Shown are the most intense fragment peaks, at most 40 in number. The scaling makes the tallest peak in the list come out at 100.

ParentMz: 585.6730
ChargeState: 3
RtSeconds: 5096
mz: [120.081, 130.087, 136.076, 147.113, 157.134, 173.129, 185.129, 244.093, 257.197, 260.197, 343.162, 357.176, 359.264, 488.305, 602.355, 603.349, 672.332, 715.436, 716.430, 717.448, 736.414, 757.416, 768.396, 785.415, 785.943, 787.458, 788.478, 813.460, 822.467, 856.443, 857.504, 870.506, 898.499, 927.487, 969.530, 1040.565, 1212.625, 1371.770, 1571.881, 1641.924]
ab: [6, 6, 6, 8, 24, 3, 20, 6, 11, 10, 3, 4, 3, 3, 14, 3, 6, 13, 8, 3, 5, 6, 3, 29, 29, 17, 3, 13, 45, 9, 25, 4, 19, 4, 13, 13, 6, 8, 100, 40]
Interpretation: IATVRDEIAALNEVLK
Reliability: very high
Other contenders: none found
Calculated monoisotopic mass: 1753.9938 Da
Explained intensity: 53%
Bond coverage: 11 of 15
Protein: RING-type E3 ubiquitin transferase (Kpc1, Q9VFC4)
Residues: 707-722
Precursor neutral mass: 1753.997 Da
Order not shown by the fragments: T3-E7
Annotation: 147.113: y1, 260.197: y2, 359.264: y3, 488.305: y4, 602.355: y5, 715.436: y6, 857.504: y8, 785.943: y14^2+, 1641.924: y15, 185.129: b2, 785.415: b7, 898.499: b8, 969.530: b9, 1040.565: b10, 130.087: y1-NH3, 768.396: b7-NH3, 157.134: a2, 757.416: a7, 870.506: a8, 244.093: int(NE), 343.162: int(NEV), 357.176: int(LNE)

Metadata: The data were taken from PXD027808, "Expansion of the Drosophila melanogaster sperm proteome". The sample was sourced from Drosophila melanogaster. Sample conditions: strain: w1118; material: sperm from seminal vesicles; time: 7 days old; medium: cornmeal medium. Proteolytic enzyme: trypsin. The mass spectrometer used for acquisition was Q Exactive.